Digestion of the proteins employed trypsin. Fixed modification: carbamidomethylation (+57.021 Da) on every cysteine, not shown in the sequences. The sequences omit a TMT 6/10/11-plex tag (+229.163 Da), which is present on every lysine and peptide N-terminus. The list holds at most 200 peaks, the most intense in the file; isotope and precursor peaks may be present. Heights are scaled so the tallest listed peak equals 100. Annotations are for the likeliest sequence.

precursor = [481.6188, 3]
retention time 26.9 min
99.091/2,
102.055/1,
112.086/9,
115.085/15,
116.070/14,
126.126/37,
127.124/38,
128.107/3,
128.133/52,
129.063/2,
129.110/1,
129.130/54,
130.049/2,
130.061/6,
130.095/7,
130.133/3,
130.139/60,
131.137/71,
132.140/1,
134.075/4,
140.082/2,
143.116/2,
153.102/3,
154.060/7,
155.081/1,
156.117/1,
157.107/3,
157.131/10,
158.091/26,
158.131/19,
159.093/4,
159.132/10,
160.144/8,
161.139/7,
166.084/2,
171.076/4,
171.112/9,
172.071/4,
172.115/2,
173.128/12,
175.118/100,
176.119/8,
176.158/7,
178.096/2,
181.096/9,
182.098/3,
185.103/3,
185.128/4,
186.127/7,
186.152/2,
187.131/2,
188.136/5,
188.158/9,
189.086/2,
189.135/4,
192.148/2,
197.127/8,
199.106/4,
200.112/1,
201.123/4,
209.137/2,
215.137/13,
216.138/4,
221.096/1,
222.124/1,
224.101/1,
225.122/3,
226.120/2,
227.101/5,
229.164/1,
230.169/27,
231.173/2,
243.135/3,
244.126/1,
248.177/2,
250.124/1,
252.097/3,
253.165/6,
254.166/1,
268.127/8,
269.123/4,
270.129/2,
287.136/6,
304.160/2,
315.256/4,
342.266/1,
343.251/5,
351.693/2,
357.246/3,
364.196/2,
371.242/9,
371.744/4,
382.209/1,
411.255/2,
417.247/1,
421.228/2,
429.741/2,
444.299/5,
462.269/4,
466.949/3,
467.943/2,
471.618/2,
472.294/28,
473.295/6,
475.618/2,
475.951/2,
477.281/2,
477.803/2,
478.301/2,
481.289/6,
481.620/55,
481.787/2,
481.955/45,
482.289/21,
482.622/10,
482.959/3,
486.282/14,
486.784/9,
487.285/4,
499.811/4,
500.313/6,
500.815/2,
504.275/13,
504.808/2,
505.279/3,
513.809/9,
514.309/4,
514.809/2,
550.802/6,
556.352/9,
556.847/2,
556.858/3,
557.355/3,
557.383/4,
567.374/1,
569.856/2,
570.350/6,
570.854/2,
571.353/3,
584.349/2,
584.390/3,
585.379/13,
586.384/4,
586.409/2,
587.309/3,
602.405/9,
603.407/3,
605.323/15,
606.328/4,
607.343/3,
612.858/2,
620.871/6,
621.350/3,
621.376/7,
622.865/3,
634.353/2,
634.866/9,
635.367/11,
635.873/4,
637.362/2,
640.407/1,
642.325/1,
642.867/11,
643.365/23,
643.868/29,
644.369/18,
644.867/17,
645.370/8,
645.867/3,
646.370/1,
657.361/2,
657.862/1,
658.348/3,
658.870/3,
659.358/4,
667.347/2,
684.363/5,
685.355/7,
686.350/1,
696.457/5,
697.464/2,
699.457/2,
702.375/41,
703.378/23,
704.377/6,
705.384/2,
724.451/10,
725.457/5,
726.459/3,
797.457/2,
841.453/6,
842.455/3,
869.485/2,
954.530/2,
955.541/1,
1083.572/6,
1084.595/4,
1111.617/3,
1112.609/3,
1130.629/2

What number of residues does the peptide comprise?
It has 10 residues.

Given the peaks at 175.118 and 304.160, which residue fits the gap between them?
Difference 129.042, in line with glutamate (E) (residue mass 129.043).

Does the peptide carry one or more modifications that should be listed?
No reportable modification.

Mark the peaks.
y1+ +R	175.118
y2+ +E	304.160
y3+ +I	417.247
y4+ +S	504.275
y5+ +T	605.323
y6+ +P	702.375
y6++	351.693
y7++ +R	429.741
y8++ +L	486.282
y9++ +E	550.802
b1+ +I	343.251
b2+ +E	472.294
b3+ +L	585.379
b4++ +R	371.242
b7++ +PTS	513.809
b8++ +I	570.350
b9++ +E	634.866
y1-H2O+	157.107
y1-NH3+	158.091
y2-NH3+	287.136
y4-NH3++	244.126
y5-H2O+	587.309
y6-H2O+	684.363
y6-NH3+	685.355
y7-NH3+	841.453
y7-NH3++	421.228
y8-NH3+	954.530
y8-H2O++	477.281
y9-NH3+	1083.572
b4-NH3+	724.451
b5-NH3++	411.255
b7-H2O++	504.808
a1+	315.256
a2+	444.299
a3+	557.383
prec-H2O+++	475.618
prec+++	481.620
int. TS-H2O	171.076
int. PT-CO	171.112
int. SI-CO	173.128
int. PT-H2O	181.096
int. TS	189.086
int. PT	199.106
int. SI	201.123
int. EL-CO	215.137
int. EL-H2O	225.122
int. EL	243.135
immonium E	102.055
immonium R-NH3	112.086
cleaved tag	230.169
tag reporter	126.126
tag reporter	127.124
tag reporter	128.133
tag reporter	129.130
tag reporter	130.133
tag reporter	130.139
tag reporter	131.137
tag reporter isotope	132.140
y1-NH3+ isotope	159.093
int. PT-CO isotope	172.115
y1+ isotope	176.119
int. PT-H2O isotope	182.098
int. EL-CO isotope	216.138
cleaved tag isotope	231.173
b4++ isotope	371.744
b2+ isotope	473.295
prec-H2O+++ isotope	475.951
prec+++ isotope	481.955
prec+++ 2nd isotope	482.289
prec+++ 3rd isotope	482.622
y8++ isotope	486.784
y8++ 2nd isotope	487.285
y4+ isotope	505.279
b7++ isotope	514.309
b7++ 2nd isotope	514.809
b8++ isotope	570.854
b8++ 2nd isotope	571.353
b3+ isotope	586.384
y5+ isotope	606.328
b9++ isotope	635.367
b9++ 2nd isotope	635.873
y6+ isotope	703.378
y6+ 2nd isotope	704.377
y6+ 3rd isotope	705.384
b4-NH3+ isotope	725.457
b4-NH3+ 2nd isotope	726.459
y7-NH3+ isotope	842.455
y8-NH3+ isotope	955.541

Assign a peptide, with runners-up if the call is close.
#1 IELRPTSIER (99%)